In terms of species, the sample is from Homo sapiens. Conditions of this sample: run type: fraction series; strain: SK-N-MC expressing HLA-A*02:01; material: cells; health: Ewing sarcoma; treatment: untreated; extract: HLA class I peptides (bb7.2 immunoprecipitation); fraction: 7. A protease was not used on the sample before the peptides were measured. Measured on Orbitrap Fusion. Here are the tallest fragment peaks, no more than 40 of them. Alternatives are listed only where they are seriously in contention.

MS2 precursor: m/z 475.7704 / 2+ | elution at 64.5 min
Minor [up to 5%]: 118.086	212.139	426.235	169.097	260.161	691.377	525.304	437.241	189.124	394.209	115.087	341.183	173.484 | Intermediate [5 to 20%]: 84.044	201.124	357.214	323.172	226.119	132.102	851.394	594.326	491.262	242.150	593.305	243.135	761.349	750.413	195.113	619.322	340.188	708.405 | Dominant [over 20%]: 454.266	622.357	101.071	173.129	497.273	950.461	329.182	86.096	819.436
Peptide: SLQPAPPQL
Probability correct: 0.99
Mods: none | Formula: C43H71N11O13 | Error: +3.1 ppm | Explained intensity: 85% | Bonds covered: 7 of 8 | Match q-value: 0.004 | From protein: Microtubule-associated protein 1A (MAP1A, P78559) | Protein positions: 2172-2180 | Protein's organism: Homo sapiens | Stretches of unproven order: S1-L2
Peak labels:
* 84.044 = Q-NH3 immonium
* 86.096 = L/I immonium
* 101.071 = Q immonium
* 132.102 = y1
* 169.097 = PA internal
* 173.129 = a2
* 195.113 = PP internal
* 201.124 = b2
* 226.119 = QP internal
* 242.150 = y2-H2O
* 243.135 = y2-NH3
* 260.161 = y2
* 323.172 = PPQ internal
* 329.182 = b3
* 340.188 = y3-NH3
* 357.214 = y3
* 394.209 = QPAP internal
* 426.235 = b4
* 437.241 = y4-NH3
* 454.266 = y4
* 491.262 = PAPPQ internal
* 497.273 = b5
* 525.304 = y5
* 594.326 = b6
* 622.357 = y6
* 691.377 = b7
* 750.413 = y7
* 819.436 = b8